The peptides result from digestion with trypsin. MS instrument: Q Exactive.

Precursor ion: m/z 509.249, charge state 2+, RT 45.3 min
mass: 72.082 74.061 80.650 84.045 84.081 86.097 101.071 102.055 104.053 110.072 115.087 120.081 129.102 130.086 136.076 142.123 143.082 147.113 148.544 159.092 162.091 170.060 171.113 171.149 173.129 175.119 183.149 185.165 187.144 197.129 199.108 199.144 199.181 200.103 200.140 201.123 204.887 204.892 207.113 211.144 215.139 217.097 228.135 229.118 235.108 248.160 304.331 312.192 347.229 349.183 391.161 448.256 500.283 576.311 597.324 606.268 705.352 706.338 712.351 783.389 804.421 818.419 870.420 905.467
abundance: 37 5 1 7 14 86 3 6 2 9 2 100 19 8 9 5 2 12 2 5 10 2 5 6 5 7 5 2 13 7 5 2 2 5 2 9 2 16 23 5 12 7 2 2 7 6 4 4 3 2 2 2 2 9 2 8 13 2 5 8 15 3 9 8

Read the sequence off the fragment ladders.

Precursor at m/z 509.249 and 2+, hence neutral mass 1016.483 Da.

y-ion ladder, read starting at the C-terminus, from H2O plus a proton (19.018):
y1 147.113: +128.095 = K
y2 248.160: +101.047 = T
y3 347.229: +99.069 = V
y5 597.324: +250.095 = a gap consistent with S + Y
y6 712.351: +115.027 = D
y7 783.389: +71.038 = A
y8 870.420: +87.031 = S
Final y -> MH+: 147.07 = F

Reading, N- to C-terminus: FSAD(250.095 Da)VTK (unresolved stretches are given as masses).

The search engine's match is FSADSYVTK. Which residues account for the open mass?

250.095 Da is SY, whose residues add up to 250.095.
Peptide mass: 1016.481 Da (calculated).

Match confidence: very strong, 99%
Assigned peaks:
72.082 → immonium V
74.061 → immonium T
84.081 → immonium K-NH3
120.081 → immonium F
129.102 → y1-H2O
130.086 → y1-NH3
136.076 → immonium Y
147.113 → y1
207.113 → a2
217.097 → b2-H2O
235.108 → b2
248.160 → y2
347.229 → y3
597.324 → y5
712.351 → y6
783.389 → y7
870.420 → y8
Likely co-fragmented peptide: ITVENLSSR [z=2] - y1 175.119, b2 215.139, y3 349.183, y5 576.311, y6 705.352, y7 804.421, y8 905.467